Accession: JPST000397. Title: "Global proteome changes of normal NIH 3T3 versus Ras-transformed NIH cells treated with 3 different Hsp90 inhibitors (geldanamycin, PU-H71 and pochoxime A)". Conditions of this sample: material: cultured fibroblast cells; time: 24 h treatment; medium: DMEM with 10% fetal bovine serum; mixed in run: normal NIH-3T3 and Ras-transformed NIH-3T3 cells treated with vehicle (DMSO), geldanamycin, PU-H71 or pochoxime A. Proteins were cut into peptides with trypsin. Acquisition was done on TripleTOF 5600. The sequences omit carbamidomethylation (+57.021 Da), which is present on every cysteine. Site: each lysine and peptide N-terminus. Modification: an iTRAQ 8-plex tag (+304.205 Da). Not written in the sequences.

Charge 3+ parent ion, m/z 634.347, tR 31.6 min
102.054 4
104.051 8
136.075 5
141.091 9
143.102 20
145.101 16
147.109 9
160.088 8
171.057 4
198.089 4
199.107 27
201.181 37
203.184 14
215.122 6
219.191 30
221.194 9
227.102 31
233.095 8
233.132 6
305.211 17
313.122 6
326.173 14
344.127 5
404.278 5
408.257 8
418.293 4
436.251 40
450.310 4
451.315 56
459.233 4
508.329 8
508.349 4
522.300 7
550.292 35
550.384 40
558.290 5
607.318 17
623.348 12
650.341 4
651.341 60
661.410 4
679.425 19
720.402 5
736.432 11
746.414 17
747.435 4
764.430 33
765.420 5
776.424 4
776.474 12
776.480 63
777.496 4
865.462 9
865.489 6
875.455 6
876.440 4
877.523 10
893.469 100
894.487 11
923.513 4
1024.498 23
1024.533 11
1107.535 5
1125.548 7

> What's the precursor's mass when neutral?
Using (m/z − 1.00728) × 3, the mass is 1900.019 Da.

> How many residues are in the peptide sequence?
It has 11 residues.

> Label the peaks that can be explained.
451.315 -> y1, 550.384 -> y2, 679.425 -> y3, 776.480 -> y4, 877.523 -> y5, 436.251 -> b1, 550.292 -> b2, 651.341 -> b3, 764.430 -> b4, 893.469 -> b5, 1024.498 -> b6, 1125.548 -> b7, 661.410 -> y3-H2O, 746.414 -> b4-H2O, 875.455 -> b5-H2O, 876.440 -> b5-NH3, 1107.535 -> b7-H2O, 408.257 -> a1, 522.300 -> a2, 623.348 -> a3, 736.432 -> a4, 199.107 -> internal-TP, 227.102 -> internal-PE, 233.095 -> internal-MT, 102.054 -> immonium E, 104.051 -> immonium M, 305.211 -> intact tag

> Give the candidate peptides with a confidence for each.
1. MNTLEMTPEVK	0.99

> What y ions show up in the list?
y1, y2, y3, y4 and y5.

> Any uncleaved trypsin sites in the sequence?
No, none.

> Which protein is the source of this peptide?
Heme oxygenase 1 (Hmox1, P14901), residues 186 to 196.